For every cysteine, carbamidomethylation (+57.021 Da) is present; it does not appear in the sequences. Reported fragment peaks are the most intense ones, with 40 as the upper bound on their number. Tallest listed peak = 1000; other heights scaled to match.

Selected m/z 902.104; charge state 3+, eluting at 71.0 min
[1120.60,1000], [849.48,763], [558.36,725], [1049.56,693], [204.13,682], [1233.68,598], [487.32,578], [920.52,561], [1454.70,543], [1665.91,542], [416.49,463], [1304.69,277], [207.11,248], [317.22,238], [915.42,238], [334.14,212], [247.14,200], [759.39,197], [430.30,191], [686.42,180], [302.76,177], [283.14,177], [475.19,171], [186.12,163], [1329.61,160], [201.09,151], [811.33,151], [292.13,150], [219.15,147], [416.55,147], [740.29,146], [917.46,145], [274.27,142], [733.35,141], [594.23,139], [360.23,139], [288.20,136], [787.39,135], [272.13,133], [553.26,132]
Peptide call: GEFYNEASNM(ox)QLAIAEAYQAGLIGK
Confidence in the match: 99%
PTMs: oxidation on M10; Calculated monoisotopic mass: 2703.2850 Da; Intensity explained: 60%; Bond coverage: 14 of 24; Taxon: Drosophila melanogaster
Assignments:
m/z 186.12: y2-H2O
m/z 201.09: EA internal
m/z 204.13: y2
m/z 272.13: AEA internal
m/z 292.13: YQ internal
m/z 317.22: y3
m/z 334.14: b3
m/z 430.30: y4
m/z 487.32: y5
m/z 558.36: y6
m/z 686.42: y7
m/z 740.29: b6
m/z 811.33: b7
m/z 849.48: y8
m/z 920.52: y9
m/z 1049.56: y10
m/z 1120.60: y11
m/z 1233.68: y12

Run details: Sample origin: Drosophila melanogaster. Conditions of this sample: material: flight muscle. Digest: trypsin. These are HCD spectra acquired on Q Exactive HF.